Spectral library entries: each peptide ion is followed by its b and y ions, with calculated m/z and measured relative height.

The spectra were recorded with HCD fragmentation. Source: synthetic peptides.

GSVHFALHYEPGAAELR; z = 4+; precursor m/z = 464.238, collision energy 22
145.061, int 0.010 b(2)
175.119, int 0.040 y(1)
209.126, int 0.010 y(3)^2+
244.645, int 0.210 y(4)^2+
280.164, int 0.060 y(5)^2+
288.203, int 0.280 y(2)
357.201, int 0.020 y(7)^2+
381.188, int 0.030 b(4)
413.537, int 0.010 b(11)^3+
417.246, int 0.490 y(3)
425.222, int 0.010 b(8)^2+
432.544, int 0.020 b(12)^3+
456.223, int 0.010 b(13)^3+
488.283, int 0.460 y(4)
506.754, int 0.020 b(9)^2+
559.320, int 0.100 y(5)
571.275, int 0.540 b(10)^2+
571.783, int 0.330 y(10)^2+
616.341, int 0.040 y(6)
619.801, int 0.030 b(11)^2+
648.312, int 1.000 b(12)^2+
683.831, int 0.640 b(13)^2+
719.349, int 0.110 b(14)^2+
849.437, int 0.010 b(8)
1012.500, int 0.010 b(9)
1141.542, int 0.040 b(10)
1142.559, int 0.030 y(10)

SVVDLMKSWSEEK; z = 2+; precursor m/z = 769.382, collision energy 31
147.113, int 0.230 y(1)
187.108, int 1.000 b(2)
276.155, int 0.280 y(2)
286.176, int 0.150 b(3)
401.203, int 0.430 b(4)
405.198, int 0.060 y(3)
447.222, int 0.020 y(7)^2+
492.230, int 0.200 y(4)
512.742, int 0.040 y(8)^2+
514.287, int 0.200 b(5)
569.284, int 0.180 y(9)^2+
626.798, int 0.330 y(10)^2+
645.328, int 0.070 b(6)
676.332, int 0.950 y(11)^2+
678.309, int 0.180 y(5)
725.866, int 0.070 y(12)^2+
765.341, int 0.630 y(6)
773.423, int 0.020 b(7)
860.455, int 0.090 b(8)
893.436, int 0.520 y(7)
1024.477, int 0.550 y(8)
1046.534, int 0.030 b(9)
1133.566, int 0.020 b(10)
1137.561, int 0.260 y(9)
1252.588, int 0.470 y(10)
1262.609, int 0.050 b(11)
1351.656, int 0.340 y(11)
1391.651, int 0.040 b(12)

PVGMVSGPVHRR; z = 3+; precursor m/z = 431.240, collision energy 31
175.119, int 0.120 y(1)
197.128, int 0.070 b(2)
254.150, int 0.030 b(3)
332.704, int 0.010 y(5)^2+
361.214, int 0.020 y(6)^2+
404.730, int 0.060 y(7)^2+
454.265, int 0.080 y(8)^2+
519.785, int 0.040 y(9)^2+
548.296, int 1.000 y(10)^2+
559.300, int 0.050 b(11)^2+
597.830, int 0.460 y(11)^2+
808.454, int 0.030 y(7)